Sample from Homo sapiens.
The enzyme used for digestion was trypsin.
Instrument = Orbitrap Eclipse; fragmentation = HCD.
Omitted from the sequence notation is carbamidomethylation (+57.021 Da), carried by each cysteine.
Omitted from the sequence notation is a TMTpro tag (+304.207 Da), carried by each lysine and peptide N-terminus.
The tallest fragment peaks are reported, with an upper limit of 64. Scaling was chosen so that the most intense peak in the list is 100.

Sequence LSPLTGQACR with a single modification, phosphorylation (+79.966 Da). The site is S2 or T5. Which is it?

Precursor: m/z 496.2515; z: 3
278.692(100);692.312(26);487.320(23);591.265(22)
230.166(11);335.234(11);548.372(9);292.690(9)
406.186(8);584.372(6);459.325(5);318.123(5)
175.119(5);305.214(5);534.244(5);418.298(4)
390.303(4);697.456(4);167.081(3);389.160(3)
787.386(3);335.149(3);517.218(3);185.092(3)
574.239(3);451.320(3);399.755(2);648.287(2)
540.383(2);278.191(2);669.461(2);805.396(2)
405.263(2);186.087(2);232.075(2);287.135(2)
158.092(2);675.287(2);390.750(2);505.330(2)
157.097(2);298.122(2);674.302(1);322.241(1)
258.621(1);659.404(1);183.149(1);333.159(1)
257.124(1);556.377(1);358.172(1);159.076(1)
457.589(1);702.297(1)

The assignment to S2 agrees with y6 at 692.312 and y7 at 805.396, while the assignment to T5 does not. The site turns out to be S2: LS[+79.9663]PLTGQACR.

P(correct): 0.99
Fragment matches: 158.092 = y1-17 | 159.076 = internal-TG | 175.119 = y1 | 186.087 = internal-GQ | 232.075 = internal-AC | 257.124 = internal-GQA | 287.135 = internal-TGQ | 305.214 = whole tag | 318.123 = y2-17 | 335.149 = y2 | 358.172 = internal-TGQA | 389.160 = y3-17 | 390.303 = a1 | 406.186 = y3 | 418.298 = b1 | 487.320 = b2-98 | 517.218 = y4-17 | 534.244 = y4 | 574.239 = y5-17 | 584.372 = b3-98 | 591.265 = y5 | 674.302 = y6-18 | 675.287 = y6-17 | 692.312 = y6 | 697.456 = b4-98 | 787.386 = y7-18 | 805.396 = y7